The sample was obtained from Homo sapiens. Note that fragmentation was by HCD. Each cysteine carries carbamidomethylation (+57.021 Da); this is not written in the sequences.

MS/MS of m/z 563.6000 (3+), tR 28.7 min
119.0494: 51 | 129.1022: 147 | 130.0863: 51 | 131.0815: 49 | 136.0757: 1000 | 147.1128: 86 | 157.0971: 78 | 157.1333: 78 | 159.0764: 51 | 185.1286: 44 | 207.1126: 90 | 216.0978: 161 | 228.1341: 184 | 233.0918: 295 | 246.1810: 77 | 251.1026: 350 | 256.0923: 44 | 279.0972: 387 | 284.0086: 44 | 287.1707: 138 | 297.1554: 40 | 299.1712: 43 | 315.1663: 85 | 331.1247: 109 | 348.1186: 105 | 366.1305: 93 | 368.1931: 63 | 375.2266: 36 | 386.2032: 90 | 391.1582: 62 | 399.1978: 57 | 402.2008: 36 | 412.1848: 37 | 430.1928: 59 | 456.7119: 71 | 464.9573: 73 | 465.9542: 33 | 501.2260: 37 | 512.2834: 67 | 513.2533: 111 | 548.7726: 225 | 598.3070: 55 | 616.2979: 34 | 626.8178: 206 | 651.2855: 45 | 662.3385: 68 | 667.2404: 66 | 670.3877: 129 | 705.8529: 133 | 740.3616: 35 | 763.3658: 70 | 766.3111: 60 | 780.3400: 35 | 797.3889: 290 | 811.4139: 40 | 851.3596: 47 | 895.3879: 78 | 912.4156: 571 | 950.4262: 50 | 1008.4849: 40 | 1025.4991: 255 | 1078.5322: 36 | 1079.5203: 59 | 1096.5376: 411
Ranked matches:
1. YDSAGVAIDGNNHEVK - firm, 99%
Calculated monoisotopic mass: 1687.7802 Da
Organism: Homo sapiens
Observed mass: 1687.778 Da
Residues the ladder does not order: none
Annotated peaks: y1-H2O = 129.1022 | y1-NH3 = 130.0863 | internal-SA-CO = 131.0815 | Y immonium = 136.0757 | y1 = 147.1128 | internal-GV = 157.0971 | internal-AI-CO = 157.1333 | internal-SA = 159.0764 | internal-AI = 185.1286 | internal-SAG = 216.0978 | internal-AGV = 228.1341 | y2 = 246.1810 | a2 = 251.1026 | b2 = 279.0972 | internal-AGVA = 299.1712 | internal-SAGV = 315.1663 | internal-DSAG = 331.1247 | b3-H2O = 348.1186 | b3 = 366.1305 | y3 = 375.2266 | y7^2+ = 399.1978 | y8^2+ = 456.7119 | y4 = 512.2834 | y9^2+ = 513.2533 | y10^2+ = 548.7726 | y11^2+ = 598.3070 | y12^2+ = 626.8178 | y13^2+ = 662.3385 | y14^2+ = 705.8529 | y6 = 740.3616 | y15^2+ = 763.3658 | y7 = 797.3889 | y8-NH3 = 895.3879 | y8 = 912.4156 | y9 = 1025.4991 | y10-H2O = 1078.5322 | y10-NH3 = 1079.5203 | y10 = 1096.5376